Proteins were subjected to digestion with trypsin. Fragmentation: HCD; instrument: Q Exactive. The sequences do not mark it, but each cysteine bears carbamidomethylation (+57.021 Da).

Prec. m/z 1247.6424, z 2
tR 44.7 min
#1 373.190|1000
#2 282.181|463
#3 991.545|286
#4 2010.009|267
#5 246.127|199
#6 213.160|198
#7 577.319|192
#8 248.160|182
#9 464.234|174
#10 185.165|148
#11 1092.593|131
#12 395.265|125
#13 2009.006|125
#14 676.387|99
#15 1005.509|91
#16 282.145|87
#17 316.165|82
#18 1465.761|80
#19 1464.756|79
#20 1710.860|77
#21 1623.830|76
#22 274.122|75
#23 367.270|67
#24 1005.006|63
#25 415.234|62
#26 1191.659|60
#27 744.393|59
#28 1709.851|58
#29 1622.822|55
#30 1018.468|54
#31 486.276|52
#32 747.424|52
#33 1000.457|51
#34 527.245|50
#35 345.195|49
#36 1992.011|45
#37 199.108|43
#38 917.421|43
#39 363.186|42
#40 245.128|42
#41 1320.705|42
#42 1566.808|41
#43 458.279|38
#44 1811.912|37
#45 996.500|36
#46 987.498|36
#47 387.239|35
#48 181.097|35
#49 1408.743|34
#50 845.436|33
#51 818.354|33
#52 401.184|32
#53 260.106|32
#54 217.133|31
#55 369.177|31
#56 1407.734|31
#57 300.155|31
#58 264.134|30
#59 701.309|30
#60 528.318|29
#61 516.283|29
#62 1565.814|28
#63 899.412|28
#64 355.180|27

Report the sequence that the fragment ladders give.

The precursor ion at m/z 1247.6424 carries charge 2+, so its neutral mass is 2493.270 Da.

y series, read from the C-terminus, beginning at water plus a proton (19.018):
y2 248.160: +229.142 = a gap that may be K + T (this step gives no order)
y3 363.186: +115.026 = D
y4 464.234: +101.048 = T
y5 577.319: +113.085 = L/I
y6 676.387: +99.068 = V
y7 747.424: +71.037 = A
y9 991.545: +244.121 = a gap that may be F + P, or L/I + M (this step gives no order)
y10 1092.593: +101.048 = T
y11 1191.659: +99.066 = V
y12 1320.705: +129.046 = E
y13 1407.734: +87.029 = S
y14 1464.756: +57.022 = G
y15 1565.814: +101.058 = T
y16 1622.822: +57.008 = G
y17 1709.851: +87.029 = S
y(n) 2009.006: +299.155 = a gap that may be L/I + W (this step gives no order)
From the end of the y ladder to the whole peptide (MH+): 485.27 = a stretch of undetermined residues

b-ion series, N-terminus onward, starting at 1.007 (a proton):
b2 213.160: +212.153 = a gap that may be L/I + V (this step gives no order)
b3 373.190: +160.030 = C(+57.02)
b4 486.276: +113.086 = L/I

These steps get as far as [gap 212.153]CL[gap 299.155]SGTGSEVT[gap 244.121]AVLTD[gap 229.142], leaving the gaps open. L = Leu or Ile.

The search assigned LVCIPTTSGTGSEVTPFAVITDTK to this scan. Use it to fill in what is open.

212.153 Da is LV, whose residues add up to 212.152.
299.155 Da is PTT, whose residues add up to 299.148.
244.121 Da is PF, whose residues add up to 244.121.
229.142 Da is TK, whose residues add up to 229.143.
Whole peptide: calculated 2493.267 Da, measured 2493.270.

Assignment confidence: secure, 99%
Matched peaks: 248.160 -> y2, 363.186 -> y3, 464.234 -> y4, 577.319 -> y5, 676.387 -> y6, 747.424 -> y7, 991.545 -> y9, 1092.593 -> y10, 1191.659 -> y11, 1320.705 -> y12, 1407.734 -> y13, 1464.756 -> y14, 1565.814 -> y15, 1622.822 -> y16, 1709.851 -> y17, 2009.006 -> y20, 1005.006 -> y20^2, 213.160 -> b2, 373.190 -> b3, 486.276 -> b4, 996.500 -> y20-NH3^2, 355.180 -> b3-H2O, 185.165 -> a2, 345.195 -> a3, 458.279 -> a4, 181.097 -> internal-PT-H2O, 199.108 -> internal-PT, 217.133 -> internal-PF-CO, 245.128 -> internal-PF, 246.127 -> internal-CI-CO, 260.106 -> internal-VC, 274.122 -> internal-CI, 282.145 -> internal-PTT-H2O, 300.155 -> internal-PTT, 316.165 -> internal-PFA, 415.234 -> internal-PFAV, 528.318 -> internal-PFAVI, 1005.509 -> y20^2 13C, 1408.743 -> y13 13C, 1465.761 -> y14 13C, 1566.808 -> y15 13C, 1623.830 -> y16 13C, 1710.860 -> y17 13C, 2010.009 -> y20 13C